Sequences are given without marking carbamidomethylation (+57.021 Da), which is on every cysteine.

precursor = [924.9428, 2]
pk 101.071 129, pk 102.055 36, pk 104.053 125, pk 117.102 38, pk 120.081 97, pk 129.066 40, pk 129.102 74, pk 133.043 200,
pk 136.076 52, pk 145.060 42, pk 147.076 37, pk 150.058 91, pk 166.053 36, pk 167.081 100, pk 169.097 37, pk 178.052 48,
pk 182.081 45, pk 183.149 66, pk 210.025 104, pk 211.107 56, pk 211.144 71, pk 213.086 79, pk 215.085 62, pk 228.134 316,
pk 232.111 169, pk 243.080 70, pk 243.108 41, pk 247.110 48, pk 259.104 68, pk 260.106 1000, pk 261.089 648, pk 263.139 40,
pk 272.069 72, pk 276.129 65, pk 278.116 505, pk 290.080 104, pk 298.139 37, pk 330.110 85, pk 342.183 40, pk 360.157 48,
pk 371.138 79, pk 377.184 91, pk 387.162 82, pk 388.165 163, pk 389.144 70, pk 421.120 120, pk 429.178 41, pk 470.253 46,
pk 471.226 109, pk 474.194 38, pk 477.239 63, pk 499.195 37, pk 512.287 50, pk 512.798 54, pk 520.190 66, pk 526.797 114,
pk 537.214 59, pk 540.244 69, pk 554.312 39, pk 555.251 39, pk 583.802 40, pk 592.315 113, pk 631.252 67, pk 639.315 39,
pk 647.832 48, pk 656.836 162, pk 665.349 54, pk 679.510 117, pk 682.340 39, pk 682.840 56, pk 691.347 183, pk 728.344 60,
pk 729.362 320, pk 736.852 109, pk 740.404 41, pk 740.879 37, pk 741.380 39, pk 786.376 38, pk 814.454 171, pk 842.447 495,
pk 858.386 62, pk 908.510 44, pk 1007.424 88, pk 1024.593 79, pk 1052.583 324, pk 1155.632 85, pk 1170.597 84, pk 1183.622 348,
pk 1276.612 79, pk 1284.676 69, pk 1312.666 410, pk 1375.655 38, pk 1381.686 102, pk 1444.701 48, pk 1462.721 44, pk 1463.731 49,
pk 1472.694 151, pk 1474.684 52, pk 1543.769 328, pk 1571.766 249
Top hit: SGNQSVRLPLMECVQM 99%
Chemical formula: C75H129N23O25S3; Precursor error: +1.0 ppm; Intensity explained: 74%; Backbone bonds with an ion: 14 of 15; Protein match: ATP-dependent 6-phosphofructokinase, liver type (PFKL, P17858); Measured neutral mass: 1847.871 Da; Termini: one end was not made by the enzyme
Ion assignments: imm Q = 101.071, imm E = 102.055, imm M = 104.053, imm C(cam) = 133.043, b2 = 145.060, y1 = 150.058, internal LP-CO = 183.149, internal LP = 211.144, internal VQ = 228.134, internal NQ = 243.108, b3 = 259.104, y2-H2O = 260.106, y2-NH3 = 261.089, internal EC-H2O = 272.069, y2 = 278.116, internal EC = 290.080, internal PLM = 342.183, y3-NH3 = 360.157, y3 = 377.184, b4 = 387.162, internal CVQ = 388.165, internal MEC = 421.120, b9²⁺ = 470.253, internal PLME = 471.226, b5 = 474.194, y4-NH3 = 520.190, b10²⁺ = 526.797, y4 = 537.214, b6-H2O = 555.251, b11-NH3²⁺ = 583.802, b11²⁺ = 592.315, internal PLMEC = 631.252, b12-H2O²⁺ = 647.832, b12²⁺ = 656.836, b13-NH3²⁺ = 728.344, b7 = 729.362, b13²⁺ = 736.852, a8 = 814.454, b8 = 842.447, y8 = 1007.424, a10 = 1024.593, b10 = 1052.583, a11 = 1155.632, b11 = 1183.622, y10 = 1276.612, a12 = 1284.676, b12 = 1312.666, y12-H2O = 1444.701, y12 = 1462.721, y12 13C = 1463.731, b13 = 1472.694, a14 = 1543.769, b14 = 1571.766

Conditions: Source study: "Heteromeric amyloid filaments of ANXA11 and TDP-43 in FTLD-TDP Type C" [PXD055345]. This one is from Homo sapiens. Conditions of this sample: material: prefrontal cortex, sarkosyl-insoluble filament extract; clinical group: FTLD-TDP type C; extract: sarkosyl-insoluble, chymotrypsin digest; fraction: 2. Enzymatic digestion was performed using chymotrypsin. Instrument and fragmentation method: Q Exactive Plus, HCD.